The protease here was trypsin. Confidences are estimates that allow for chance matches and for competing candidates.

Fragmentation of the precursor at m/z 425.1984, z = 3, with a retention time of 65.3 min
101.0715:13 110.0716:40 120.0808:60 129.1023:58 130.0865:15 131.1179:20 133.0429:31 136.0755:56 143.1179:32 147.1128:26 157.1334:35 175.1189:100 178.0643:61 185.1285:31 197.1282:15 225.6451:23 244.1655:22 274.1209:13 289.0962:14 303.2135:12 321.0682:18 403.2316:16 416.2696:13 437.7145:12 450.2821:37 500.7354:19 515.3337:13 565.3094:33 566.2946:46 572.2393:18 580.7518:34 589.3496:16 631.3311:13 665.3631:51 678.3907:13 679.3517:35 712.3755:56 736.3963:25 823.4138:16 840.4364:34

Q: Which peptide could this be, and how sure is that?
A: IC[Carbamidomethyl]C[Carbamidomethyl]QFDFKR
Chance of being right: 99%
Alternative assignments: none found

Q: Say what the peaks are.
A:
101.07 → imm(Q)
120.08 → imm(F)
133.04 → imm(C(cam))
175.12 → y1
225.65 → y3++
274.12 → b2
303.21 → y2
450.28 → y3
500.74 → y7++
565.31 → y4
572.24 → y8-NH3++
580.75 → y8++
712.38 → y5
823.41 → y6-NH3
840.44 → y6

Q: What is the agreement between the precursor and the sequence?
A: The calculated m/z is 425.1987, so the error is -0.8 ppm.

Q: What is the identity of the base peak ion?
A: The peak at m/z 175.1189 is the ion y1, which here means the last residue (R), charge 1+.

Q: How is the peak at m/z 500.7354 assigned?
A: The ion y7++ gives the peak at m/z 500.7354; it corresponds to the last 7 residues (CQFDFKR), charge 2+.

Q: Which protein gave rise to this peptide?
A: Alpha-mannosidase 2 (Man2a1, P27046), residues 365 to 373; the same sequence is also encoded elsewhere (other genes: 2).